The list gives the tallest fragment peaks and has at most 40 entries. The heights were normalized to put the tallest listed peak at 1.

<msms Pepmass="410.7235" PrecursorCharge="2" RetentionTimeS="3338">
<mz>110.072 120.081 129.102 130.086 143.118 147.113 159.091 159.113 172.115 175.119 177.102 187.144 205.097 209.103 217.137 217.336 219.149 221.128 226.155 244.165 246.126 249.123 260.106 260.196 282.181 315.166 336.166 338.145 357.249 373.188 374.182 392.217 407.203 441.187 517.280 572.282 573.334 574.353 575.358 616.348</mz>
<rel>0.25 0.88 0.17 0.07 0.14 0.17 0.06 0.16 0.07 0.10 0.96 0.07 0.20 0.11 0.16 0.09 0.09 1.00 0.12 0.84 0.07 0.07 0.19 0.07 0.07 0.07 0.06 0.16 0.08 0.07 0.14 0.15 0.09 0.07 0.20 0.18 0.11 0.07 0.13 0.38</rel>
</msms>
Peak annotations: 147.113 is y1, 244.165 is y2, 357.249 is y3, 517.280 is y4, 616.348 is y5, 205.097 is b2, 129.102 is y1-H2O, 130.086 is y1-NH3, 226.155 is y2-H2O, 177.102 is a2, 260.106 is internal-VC(+57.02), 373.188 is internal-VC(+57.02)I, 120.081 is immonium F
Top hit: GFVC(+57.02)IPK
Probability: 99%
PTMs: carbamidomethylation on C4; Elemental formula: C38H61N9O9S; Precursor mass error: +1.4 ppm; Cleavages seen: 5 of 6; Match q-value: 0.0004; Protein's organism: Phaffia rhodozyma; Observed mass: 819.432 Da; Stretches of unproven order: G1-F2

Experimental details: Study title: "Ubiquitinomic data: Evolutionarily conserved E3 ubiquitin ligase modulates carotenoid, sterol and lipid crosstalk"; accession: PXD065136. Organism: Phaffia rhodozyma. Experimental condition: strain: CBS 6938; genotype: wild type; material: cells; time: 12 h culture; extract: K-ε-GG ubiquitin remnant peptide enrichment. Protease: trypsin. Note that the data were acquired on Q Exactive HF-X with HCD fragmentation.